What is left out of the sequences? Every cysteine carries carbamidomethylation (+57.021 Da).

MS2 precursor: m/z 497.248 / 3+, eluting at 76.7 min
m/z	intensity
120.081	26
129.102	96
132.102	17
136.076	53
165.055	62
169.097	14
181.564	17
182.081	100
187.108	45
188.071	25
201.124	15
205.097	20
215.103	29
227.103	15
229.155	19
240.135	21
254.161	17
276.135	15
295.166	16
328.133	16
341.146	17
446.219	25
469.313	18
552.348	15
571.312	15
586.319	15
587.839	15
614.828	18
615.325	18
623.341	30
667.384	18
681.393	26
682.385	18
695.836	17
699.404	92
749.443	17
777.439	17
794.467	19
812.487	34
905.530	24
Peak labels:
| m/z | ion |
|---|---|
| 205.097 | y1+ |
| 276.135 | y2+ |
| 695.836 | y11++ |
| 215.103 | b2+ |
| 571.312 | b5+ |
| 187.108 | a2+ |
Possible peptides:
  VDVEKVDWDKAW (fairly high, 90%)
Monoisotopic mass: 1488.7249 Da | Explained intensity: 13% | Backbone bonds with an ion: 5 of 11 | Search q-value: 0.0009 | Protein: Glycogen phosphorylase, brain form (PYGB, P11216) | Location: 355-366 | Precursor neutral mass: 1488.722 Da | Stretches of unproven order: V3-K5, V6-K10

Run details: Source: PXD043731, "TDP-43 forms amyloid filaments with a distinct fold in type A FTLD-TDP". Species of origin: Homo sapiens. Cleavage enzyme: chymotrypsin. These are HCD spectra acquired on Orbitrap Eclipse.